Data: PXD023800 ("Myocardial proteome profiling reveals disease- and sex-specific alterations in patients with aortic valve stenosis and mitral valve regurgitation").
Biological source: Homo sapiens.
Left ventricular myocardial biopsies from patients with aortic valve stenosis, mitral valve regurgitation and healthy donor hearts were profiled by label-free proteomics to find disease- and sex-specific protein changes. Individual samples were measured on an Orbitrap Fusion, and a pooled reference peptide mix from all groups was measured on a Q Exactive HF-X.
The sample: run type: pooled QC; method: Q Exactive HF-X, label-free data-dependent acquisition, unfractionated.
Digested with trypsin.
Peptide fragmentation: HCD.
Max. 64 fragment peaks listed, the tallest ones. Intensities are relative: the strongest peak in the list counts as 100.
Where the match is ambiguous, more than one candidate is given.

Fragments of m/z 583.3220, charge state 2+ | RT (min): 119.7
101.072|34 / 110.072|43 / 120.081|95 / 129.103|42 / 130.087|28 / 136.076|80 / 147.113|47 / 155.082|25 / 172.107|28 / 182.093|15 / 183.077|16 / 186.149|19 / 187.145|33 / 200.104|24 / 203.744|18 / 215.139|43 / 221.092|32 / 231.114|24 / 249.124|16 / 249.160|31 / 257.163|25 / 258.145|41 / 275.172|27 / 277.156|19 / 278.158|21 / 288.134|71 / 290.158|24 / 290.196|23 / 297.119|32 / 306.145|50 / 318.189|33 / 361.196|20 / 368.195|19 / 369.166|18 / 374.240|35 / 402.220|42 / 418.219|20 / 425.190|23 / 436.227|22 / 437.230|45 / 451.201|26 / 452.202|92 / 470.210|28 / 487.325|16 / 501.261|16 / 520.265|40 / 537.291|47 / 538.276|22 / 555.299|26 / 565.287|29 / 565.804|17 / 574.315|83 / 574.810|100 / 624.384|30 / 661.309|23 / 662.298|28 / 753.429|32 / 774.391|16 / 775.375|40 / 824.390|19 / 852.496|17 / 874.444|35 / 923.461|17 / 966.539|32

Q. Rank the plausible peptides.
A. QANVEHLVQK
ID confidence: firm

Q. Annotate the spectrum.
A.
m/z 147.113: y_1
m/z 275.172: y_2
m/z 374.240: y_3
m/z 487.325: y_4
m/z 624.384: y_5
m/z 753.429: y_6
m/z 852.496: y_7
m/z 966.539: y_8
m/z 200.104: b_2
m/z 129.103: y_1-H2O
m/z 130.087: y_1-NH3
m/z 257.163: y_2-H2O
m/z 258.145: y_2-NH3
m/z 182.093: b_2-H2O
m/z 183.077: b_2-NH3
m/z 297.119: b_3-NH3
m/z 661.309: b_6-H2O
m/z 774.391: b_7-H2O
m/z 775.375: b_7-NH3
m/z 874.444: b_8-NH3
m/z 437.230: b_8-H2O 2+
m/z 501.261: b_9-H2O 2+
m/z 101.072: a_1
m/z 172.107: a_2
m/z 574.315: prec-H2O 2+
m/z 574.810: prec-NH3 2+
m/z 110.072: immonium H

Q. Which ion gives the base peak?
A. The signal at m/z 574.810 is annotated prec-NH3 2+: the whole peptide after loss of ammonia.

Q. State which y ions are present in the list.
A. y1, y2, y3, y4, y5, y6, y7 and y8.

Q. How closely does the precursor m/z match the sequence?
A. theoretical_mz=583.3198; error=+3.7 ppm.

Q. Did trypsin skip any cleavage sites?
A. No site was missed.